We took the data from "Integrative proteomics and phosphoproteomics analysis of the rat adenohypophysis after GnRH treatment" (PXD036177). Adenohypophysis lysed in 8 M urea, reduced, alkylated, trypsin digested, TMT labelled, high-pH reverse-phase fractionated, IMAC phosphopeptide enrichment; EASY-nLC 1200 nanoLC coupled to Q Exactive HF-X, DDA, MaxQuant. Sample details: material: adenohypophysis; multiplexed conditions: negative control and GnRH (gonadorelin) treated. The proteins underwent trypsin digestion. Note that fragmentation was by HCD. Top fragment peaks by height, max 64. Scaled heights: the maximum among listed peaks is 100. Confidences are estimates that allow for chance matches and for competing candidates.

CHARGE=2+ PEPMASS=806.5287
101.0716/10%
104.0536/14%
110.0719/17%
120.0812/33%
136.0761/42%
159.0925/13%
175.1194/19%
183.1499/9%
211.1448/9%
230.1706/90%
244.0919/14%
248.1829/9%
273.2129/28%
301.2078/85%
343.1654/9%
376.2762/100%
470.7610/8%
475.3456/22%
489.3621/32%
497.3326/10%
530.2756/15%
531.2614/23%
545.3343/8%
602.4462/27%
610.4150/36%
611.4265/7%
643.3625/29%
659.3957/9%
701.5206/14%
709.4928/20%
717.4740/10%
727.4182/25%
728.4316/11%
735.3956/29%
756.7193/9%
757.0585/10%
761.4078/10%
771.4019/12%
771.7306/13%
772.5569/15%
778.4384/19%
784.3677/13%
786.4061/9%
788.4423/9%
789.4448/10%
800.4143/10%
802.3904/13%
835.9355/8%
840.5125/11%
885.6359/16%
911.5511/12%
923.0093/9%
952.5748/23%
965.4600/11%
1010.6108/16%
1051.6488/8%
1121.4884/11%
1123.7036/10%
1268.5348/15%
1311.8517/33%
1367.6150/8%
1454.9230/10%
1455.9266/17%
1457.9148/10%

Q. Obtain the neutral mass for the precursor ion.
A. Using (m/z − 1.00728) × 2, the mass is 1611.043 Da.

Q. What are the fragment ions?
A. y1 376.2762 | tag ion 230.1706 | b1 301.2078 | y10 1311.8517 | y2 489.3621 | a1 273.2129 | y3 602.4462 | b5 727.4182 | y6 885.6359 | b8 1010.6108 | y5 772.5569 | y4 701.5206 | b7 911.5511 | b6 840.5125 | b9 1123.7036

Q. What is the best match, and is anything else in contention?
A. (+229.16)-APITDIAVIIK(+229.16)
How sure: 99%
Runners-up: none

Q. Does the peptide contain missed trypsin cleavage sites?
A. Count: 0.

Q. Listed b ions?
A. b1, b5, b6, b7, b8 and b9.

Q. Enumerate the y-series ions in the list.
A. y1, y2, y3, y4, y5, y6 and y10.